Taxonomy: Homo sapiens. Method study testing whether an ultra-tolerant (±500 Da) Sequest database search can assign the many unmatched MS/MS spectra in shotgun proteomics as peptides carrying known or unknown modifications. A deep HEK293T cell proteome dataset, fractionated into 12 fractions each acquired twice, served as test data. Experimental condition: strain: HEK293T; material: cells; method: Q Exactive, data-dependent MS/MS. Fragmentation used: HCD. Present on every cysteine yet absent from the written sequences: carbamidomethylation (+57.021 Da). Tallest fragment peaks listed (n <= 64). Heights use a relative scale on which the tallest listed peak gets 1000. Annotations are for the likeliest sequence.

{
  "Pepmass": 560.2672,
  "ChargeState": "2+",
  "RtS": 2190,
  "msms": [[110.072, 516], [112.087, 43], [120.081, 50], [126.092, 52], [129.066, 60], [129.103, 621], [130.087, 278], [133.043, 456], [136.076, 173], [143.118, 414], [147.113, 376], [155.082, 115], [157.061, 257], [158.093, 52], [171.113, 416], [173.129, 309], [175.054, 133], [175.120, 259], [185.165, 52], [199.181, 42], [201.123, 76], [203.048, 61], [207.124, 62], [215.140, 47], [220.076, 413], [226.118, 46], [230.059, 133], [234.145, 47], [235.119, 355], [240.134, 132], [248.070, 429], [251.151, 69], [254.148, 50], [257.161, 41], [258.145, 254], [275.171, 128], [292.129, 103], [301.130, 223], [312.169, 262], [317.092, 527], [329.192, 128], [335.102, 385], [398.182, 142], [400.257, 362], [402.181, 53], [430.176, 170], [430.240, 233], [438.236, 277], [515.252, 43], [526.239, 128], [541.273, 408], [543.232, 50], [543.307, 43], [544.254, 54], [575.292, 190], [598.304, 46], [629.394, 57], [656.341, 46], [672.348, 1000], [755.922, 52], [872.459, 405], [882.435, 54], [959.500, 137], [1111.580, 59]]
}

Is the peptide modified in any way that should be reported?
No modifications to list.

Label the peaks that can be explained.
{"y1 +K": 147.113, "y2 +Q": 275.171, "y3 +Y": 438.236, "y4 +H": 575.292, "y5 +P": 672.348, "y7 +SL": 872.459, "y8 +S": 959.500, "b2 +CS": 248.070, "b3 +S": 335.102, "y1-H2O": 129.103, "y1-NH3": 130.087, "y2-H2O": 257.161, "y2-NH3": 258.145, "b2-H2O": 230.059, "b3-H2O": 317.092, "b4-H2O": 430.176, "a1": 133.043, "a2": 220.076, "SL-CO internal": 173.129, "SL internal": 201.123, "PH-CO internal": 207.124, "PH internal": 235.119, "YQ internal": 292.129, "HY internal": 301.130, "PHY internal": 398.182, "PHYQ internal": 526.239, "immonium H": 110.072, "immonium Y": 136.076}

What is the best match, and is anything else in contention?
CSSLPHYQK
How sure: very strong, 99%

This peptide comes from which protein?
Matrin-3 (MATR3, P43243), residues 821 to 829.

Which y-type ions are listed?
y1, y2, y3, y4, y5, y7 and y8.